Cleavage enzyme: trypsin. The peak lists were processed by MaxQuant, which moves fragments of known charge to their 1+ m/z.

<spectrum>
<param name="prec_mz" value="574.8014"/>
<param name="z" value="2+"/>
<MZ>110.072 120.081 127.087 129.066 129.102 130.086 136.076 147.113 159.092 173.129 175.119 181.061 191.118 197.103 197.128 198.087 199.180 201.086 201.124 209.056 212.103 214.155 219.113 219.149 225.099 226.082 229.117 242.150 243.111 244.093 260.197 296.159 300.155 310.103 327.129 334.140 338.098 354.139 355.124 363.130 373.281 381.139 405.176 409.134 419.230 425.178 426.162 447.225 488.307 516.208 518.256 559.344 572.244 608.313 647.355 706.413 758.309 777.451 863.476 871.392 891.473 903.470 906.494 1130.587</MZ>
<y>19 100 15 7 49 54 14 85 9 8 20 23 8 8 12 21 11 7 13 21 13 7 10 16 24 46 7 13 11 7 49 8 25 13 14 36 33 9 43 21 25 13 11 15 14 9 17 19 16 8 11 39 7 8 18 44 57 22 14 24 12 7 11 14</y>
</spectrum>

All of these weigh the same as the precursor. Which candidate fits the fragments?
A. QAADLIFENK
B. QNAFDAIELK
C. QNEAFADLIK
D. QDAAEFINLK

Best fit: C

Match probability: 99%
Ions assigned:
mz,ion
120.081,imm(F)
129.102,y1-H2O
130.086,y1-NH3
147.113,y1
191.118,int(AF-CO)
201.086,int(EA)
201.124,int(DL-CO)
219.113,int(AF)
225.099,b2-H2O
226.082,b2-NH3
229.117,int(DL)
243.111,b2
244.093,int(NE)
260.197,y2
300.155,int(ADL)
334.140,int(FAD)
354.139,b3-H2O
355.124,b3-NH3
373.281,y3
405.176,int(AFAD)
425.178,b4-H2O
426.162,b4-NH3
447.225,int(FADL)
488.307,y4
559.344,y5
572.244,b5-H2O
706.413,y6
758.309,b7-H2O
777.451,y7
871.392,b8-H2O
906.494,y8